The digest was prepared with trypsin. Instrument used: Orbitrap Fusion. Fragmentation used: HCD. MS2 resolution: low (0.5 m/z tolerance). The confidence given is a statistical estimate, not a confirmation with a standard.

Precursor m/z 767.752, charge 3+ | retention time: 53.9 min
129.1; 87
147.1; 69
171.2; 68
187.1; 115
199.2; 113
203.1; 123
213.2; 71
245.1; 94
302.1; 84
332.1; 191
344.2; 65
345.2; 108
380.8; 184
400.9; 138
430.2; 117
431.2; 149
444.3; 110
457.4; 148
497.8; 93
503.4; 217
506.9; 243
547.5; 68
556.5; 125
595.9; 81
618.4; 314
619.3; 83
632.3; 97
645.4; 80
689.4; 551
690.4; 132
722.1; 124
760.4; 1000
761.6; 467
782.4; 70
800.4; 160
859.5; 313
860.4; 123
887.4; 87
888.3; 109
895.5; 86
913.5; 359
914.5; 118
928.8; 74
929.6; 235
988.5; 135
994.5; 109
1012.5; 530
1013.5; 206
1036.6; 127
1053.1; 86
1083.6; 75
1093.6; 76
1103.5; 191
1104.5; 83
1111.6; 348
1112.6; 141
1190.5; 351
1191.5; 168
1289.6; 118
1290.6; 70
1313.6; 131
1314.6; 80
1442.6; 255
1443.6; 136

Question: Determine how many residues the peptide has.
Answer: 21 residues.

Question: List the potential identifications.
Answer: ETNVSRIIVVSDEVAADTVRK (prob. 0.99)

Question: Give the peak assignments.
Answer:
760.4: y7
689.4: y6
1012.5: b9
913.5: b8
1190.5: y11
1111.6: b10
618.4: y5
859.5: y8
1442.6: b13
506.9: b9^2
929.6: y17^2
503.4: y4
1013.5: b9+i
1103.5: y10
380.8: y7^2
1191.5: y11+i
800.4: b7
457.4: b8^2
1112.6: b10+i
400.9: b7^2
1443.6: b13+i
988.5: y9
690.4: y6+i
1313.6: b12
1036.6: y19^2
556.5: b10^2
722.1: b13^2
860.4: y8+i
203.1: a2
1289.6: y12
914.5: b8+i
430.2: y8^2
444.3: b4
994.5: b9-H2O
345.2: y6^2 or b3
129.1: y1-H2O
895.5: b8-H2O
619.3: y5+i
1104.5: y10+i
595.9: y11^2
1314.6: b12+i
645.4: y12^2
1093.6: b10-H2O
213.2: b2-H2O
782.4: b7-H2O
1290.6: y12+i
147.1: y1
547.5: b10-H2O^2
344.2: b6^2

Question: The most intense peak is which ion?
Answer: Identity of m/z 760.4: y7 - the last 7 residues (AADTVRK), charge 1+.

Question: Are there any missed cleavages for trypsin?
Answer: The number of missed sites is 2: after R6 and R20.

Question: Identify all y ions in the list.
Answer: y1, y4, y5, y6, y7, y8, y9, y10, y11, y12, y17 and y19.